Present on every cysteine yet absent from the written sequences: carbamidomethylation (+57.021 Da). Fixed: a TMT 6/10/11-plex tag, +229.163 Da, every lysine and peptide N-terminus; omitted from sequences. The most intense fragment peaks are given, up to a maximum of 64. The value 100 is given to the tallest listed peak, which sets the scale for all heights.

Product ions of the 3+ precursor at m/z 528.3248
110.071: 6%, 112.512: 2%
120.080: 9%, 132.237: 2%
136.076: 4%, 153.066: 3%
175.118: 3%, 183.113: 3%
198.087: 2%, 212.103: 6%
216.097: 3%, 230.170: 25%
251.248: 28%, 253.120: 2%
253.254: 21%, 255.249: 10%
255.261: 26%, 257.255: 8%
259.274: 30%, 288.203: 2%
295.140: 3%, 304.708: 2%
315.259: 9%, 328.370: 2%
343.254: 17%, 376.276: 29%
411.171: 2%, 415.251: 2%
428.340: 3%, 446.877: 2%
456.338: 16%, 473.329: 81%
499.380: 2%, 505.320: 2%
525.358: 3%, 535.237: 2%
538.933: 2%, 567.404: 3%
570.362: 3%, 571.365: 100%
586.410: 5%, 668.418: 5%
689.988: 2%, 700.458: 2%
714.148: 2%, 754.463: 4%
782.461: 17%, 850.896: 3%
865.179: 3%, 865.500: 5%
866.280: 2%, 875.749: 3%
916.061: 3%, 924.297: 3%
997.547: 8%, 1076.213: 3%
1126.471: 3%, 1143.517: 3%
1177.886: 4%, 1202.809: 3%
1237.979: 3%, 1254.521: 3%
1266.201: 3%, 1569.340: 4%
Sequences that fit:
1. ILDPNTNLPK, probability 99%
Molecular formula: C66[13C]8H125N15[15N]2O20
Calculated monoisotopic mass: 1581.9496 Da
Share of listed intensity explained: 58%
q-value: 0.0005
Protein: Drebrin-like protein (MGAL_10B017490, A0A8B6H197)
Residues: 69-78
Protein's organism: Mytilus galloprovincialis
Measured neutral mass: 1581.953 Da
Order taken from the database: none
Fragment assignments:
ion	m/z
b3	571.365
y2	473.329
y1	376.276
whole tag	230.170
b1	343.254
b5	782.461
b2	456.338
a1	315.259
b7	997.547
internal-PN	212.103
b6-H2O	865.500
b4	668.418
y3	586.410
a5	754.463
internal-NT	216.097
a2	428.340
y4	700.458
internal-NT-H2O	198.087

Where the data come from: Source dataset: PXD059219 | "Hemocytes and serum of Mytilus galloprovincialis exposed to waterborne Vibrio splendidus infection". This one is from Mytilus galloprovincialis. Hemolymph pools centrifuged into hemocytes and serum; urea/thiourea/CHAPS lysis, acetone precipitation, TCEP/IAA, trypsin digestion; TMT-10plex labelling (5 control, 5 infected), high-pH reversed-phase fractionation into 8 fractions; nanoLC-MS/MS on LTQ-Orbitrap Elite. Proteins were digested with trypsin. Mass spectrometer: LTQ Orbitrap Elite.